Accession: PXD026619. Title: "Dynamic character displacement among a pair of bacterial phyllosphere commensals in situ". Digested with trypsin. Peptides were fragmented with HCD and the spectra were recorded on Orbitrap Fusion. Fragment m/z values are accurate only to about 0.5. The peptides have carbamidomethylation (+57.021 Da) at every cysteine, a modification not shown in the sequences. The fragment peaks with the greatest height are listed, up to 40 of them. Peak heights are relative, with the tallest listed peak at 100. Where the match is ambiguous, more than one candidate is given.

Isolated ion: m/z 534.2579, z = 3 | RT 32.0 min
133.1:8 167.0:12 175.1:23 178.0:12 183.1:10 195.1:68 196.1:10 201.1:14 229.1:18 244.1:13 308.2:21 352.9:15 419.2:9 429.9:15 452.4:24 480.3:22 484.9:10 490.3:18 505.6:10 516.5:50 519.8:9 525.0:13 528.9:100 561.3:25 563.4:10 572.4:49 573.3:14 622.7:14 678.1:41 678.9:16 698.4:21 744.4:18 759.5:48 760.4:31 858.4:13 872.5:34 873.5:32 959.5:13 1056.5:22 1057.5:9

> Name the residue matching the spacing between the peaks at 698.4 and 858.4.
The match is cysteine (C) with carbamidomethylation: gap 160.0, residue mass 160.0.

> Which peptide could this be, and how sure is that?
IDQTSPTCHAAMLR
Confidence: 99%
Not ruled out: n/a

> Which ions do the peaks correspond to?
528.9 [y9 2+] | 572.4 [y10 2+] | 561.3 [y5] | 452.4 [b8 2+] | 175.1 [y1] | 1056.5 [y9] | 480.3 [y8 2+] | 698.4 [y6] | 229.1 [b2] | 490.3 [y4] | 744.4 [y13 2+] | 429.9 [y7 2+] | 352.9 [y9 3+] | 201.1 [a2] | 622.7 [y11 2+] | 959.5 [y8] | 858.4 [y7] | 563.4 [y10-H2O 2+] | 519.8 [y9-H2O 2+] | 1057.5 [y9 M+1] | 419.2 [y3]

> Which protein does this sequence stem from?
Cysteine rich repeat-containing protein (NS258_13975, A0A147J5Y8, Sphingomonas sanguinis), residues 59 to 72 (other genes whose proteins hold it: 2).